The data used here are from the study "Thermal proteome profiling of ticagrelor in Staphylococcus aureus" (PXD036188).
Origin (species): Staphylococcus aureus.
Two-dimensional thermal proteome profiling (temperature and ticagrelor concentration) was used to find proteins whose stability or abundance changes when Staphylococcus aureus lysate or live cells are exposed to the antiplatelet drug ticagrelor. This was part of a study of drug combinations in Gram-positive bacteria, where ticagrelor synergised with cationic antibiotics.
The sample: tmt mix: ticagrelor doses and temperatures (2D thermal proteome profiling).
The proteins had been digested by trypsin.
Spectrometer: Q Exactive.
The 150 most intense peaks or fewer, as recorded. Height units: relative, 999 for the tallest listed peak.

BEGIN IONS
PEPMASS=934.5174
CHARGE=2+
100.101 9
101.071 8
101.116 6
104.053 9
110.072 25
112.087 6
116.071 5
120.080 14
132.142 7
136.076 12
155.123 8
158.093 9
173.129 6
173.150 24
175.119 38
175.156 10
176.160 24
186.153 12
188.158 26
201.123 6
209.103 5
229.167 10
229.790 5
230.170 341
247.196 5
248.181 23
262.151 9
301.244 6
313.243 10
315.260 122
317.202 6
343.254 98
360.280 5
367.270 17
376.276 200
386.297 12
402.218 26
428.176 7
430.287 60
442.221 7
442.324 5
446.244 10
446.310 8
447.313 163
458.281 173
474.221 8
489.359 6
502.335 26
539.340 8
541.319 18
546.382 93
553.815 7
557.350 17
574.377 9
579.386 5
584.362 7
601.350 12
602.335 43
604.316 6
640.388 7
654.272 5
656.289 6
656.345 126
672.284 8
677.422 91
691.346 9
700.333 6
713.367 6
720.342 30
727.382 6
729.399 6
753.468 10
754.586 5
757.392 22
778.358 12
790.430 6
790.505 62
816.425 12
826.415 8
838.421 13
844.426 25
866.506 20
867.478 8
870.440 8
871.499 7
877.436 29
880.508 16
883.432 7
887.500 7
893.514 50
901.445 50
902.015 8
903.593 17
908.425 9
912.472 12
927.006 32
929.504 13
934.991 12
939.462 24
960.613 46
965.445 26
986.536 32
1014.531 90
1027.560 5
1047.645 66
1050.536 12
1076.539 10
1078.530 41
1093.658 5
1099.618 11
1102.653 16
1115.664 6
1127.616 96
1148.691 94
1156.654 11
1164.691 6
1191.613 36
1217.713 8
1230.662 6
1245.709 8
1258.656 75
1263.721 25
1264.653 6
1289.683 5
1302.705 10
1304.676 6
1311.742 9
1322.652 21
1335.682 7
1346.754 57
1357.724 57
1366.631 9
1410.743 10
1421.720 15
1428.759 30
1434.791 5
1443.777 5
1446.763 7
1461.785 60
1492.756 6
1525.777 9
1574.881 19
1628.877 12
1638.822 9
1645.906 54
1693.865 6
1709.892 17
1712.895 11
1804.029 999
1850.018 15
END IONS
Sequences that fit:
1. (tmt)-IDM(ox)DTSGLLMVAK(tmt) (0.99)
Formula: C75[13C]8H144N16[15N]2O25S2
Calculated monoisotopic mass: 1867.0201 Da
Mass error: +0.1 ppm
Bond coverage: 12 of 12
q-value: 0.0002
Neutral mass: 1867.020 Da
Order taken from the database: none
Assigned peaks:
104.053	immonium M
230.170	whole tag
315.260	a1
343.254	b1
376.276	y1
430.287	a2
447.313	y2
458.281	b2
541.319	b3-CH4SO
546.382	y3
656.345	b4-CH4SO
677.422	y4
720.342	b4
757.392	b5-CH4SO
790.505	y5
844.426	b6-CH4SO
901.445	b7-CH4SO
903.593	y6
908.425	b6
960.613	y7
965.445	b7
1014.531	b8-CH4SO
1047.645	y8
1050.536	a8
1078.530	b8
1127.616	b9-CH4SO
1148.691	y9
1191.613	b9
1245.709	y10-H2O
1258.656	b10-CH4SO
1263.721	y10
1322.652	b10
1346.754	y11-CH4SO
1357.724	b11-CH4SO
1410.743	y11
1421.720	b11
1428.759	b12-CH4SO
1461.785	y12-CH4SO
1492.756	b12
1525.777	y12